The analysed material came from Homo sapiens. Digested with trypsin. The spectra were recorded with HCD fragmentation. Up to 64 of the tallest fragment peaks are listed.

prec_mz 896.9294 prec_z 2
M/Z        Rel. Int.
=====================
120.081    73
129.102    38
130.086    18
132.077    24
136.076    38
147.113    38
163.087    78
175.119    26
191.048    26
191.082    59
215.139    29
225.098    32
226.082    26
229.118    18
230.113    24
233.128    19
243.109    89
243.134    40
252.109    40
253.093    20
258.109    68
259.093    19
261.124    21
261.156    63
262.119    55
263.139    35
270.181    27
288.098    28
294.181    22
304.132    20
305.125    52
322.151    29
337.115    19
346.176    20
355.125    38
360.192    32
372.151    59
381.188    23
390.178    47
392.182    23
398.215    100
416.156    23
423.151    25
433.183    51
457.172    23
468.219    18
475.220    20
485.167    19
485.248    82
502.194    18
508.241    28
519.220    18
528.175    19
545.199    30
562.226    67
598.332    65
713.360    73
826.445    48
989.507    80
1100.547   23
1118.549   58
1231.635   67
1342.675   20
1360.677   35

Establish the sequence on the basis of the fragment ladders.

The precursor sits at m/z 896.9294 with charge 2+, so the neutral mass is 1791.844 Da.

y series (read from the C-terminus; start 19.018, water plus a proton):
y1 147.113: +128.095 = K
y2 261.156: +114.043 = N
y3 398.215: +137.059 = H
y4 485.248: +87.033 = S
y5 598.332: +113.084 = L/I
y6 713.360: +115.028 = D
y7 826.445: +113.085 = L/I
y8 989.507: +163.062 = Y
y9 1118.549: +129.042 = E
y10 1231.635: +113.086 = L/I
y11 1360.677: +129.042 = E
The whole peptide (MH+) lies 432.17 above the last y ion, matching a stretch that the mass alone does not identify

b fragments, read from the N-terminus, starting with one proton (1.007):
b1 191.082: +190.075 = F with the terminal +43.01
b2 305.125: +114.043 = N
b3 433.183: +128.058 = Q
b4 562.226: +129.043 = E

So the match is (carb)-FNQELEYLDLSHNK, and its mass works out to 1791.843 Da. The mass differences alone cannot distinguish L from I.

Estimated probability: 0.99
Peak labels: 147.113 y1; 261.156 y2; 398.215 y3; 485.248 y4; 598.332 y5; 713.360 y6; 826.445 y7; 989.507 y8; 1118.549 y9; 1231.635 y10; 1360.677 y11; 191.082 b1; 305.125 b2; 433.183 b3; 562.226 b4; 129.102 y1-H2O; 130.086 y1-NH3; 381.188 y3-NH3; 468.219 y4-NH3; 1100.547 y9-H2O; 1342.675 y11-H2O; 288.098 b2-NH3; 416.156 b3-NH3; 545.199 b4-NH3; 163.087 a1; 215.139 internal-EL-CO; 225.098 internal-SH; 229.118 internal-LD; 230.113 internal-QE-CO; 243.109 internal-NQ; 243.134 internal-EL; 252.109 internal-HN; 258.109 internal-QE; 372.151 internal-NQE; 392.182 internal-YLD; 120.081 immonium F; 136.076 immonium Y